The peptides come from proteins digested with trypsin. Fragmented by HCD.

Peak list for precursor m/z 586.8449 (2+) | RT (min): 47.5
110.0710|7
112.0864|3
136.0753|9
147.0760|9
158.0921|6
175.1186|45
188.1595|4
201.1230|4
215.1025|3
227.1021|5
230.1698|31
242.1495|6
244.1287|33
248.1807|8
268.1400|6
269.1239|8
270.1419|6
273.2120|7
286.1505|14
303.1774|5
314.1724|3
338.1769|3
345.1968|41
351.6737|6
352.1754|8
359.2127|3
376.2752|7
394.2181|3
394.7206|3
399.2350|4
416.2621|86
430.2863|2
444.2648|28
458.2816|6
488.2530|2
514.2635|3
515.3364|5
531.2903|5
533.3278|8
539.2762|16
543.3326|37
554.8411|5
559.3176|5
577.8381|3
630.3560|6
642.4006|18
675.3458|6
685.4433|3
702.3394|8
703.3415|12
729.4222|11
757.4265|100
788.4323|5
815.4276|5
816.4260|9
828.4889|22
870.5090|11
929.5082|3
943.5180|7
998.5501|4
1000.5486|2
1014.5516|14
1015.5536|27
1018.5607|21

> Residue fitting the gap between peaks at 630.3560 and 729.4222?
The interval measures 99.0662 and matches valine (V), residue mass 99.0684.

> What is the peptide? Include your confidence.
(+229.16)-DVVVDIQR [very strong]

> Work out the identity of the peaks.
R-NH3 immonium = 112.0864 | y_1-NH3 = 158.0921 | y_1 = 175.1186 | int. VD = 215.1025 | whole tag = 230.1698 | int. IQ = 242.1495 | y_2-NH3 = 286.1505 | y_2 = 303.1774 | int. VVD = 314.1724 | b_1 = 345.1968 | y_3-NH3 = 399.2350 | y_3 = 416.2621 | b_2 = 444.2648 | y_4-NH3 = 514.2635 | a_3 = 515.3364 | y_4 = 531.2903 | b_3 = 543.3326 | prec-H2O++ = 577.8381 | y_5 = 630.3560 | b_4 = 642.4006 | y_6 = 729.4222 | b_5 = 757.4265 | y_7 = 828.4889 | b_6 = 870.5090

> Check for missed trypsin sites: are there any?
It has none.

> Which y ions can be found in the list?
y1, y2, y3, y4, y5, y6 and y7.

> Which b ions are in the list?
b1, b2, b3, b4, b5 and b6.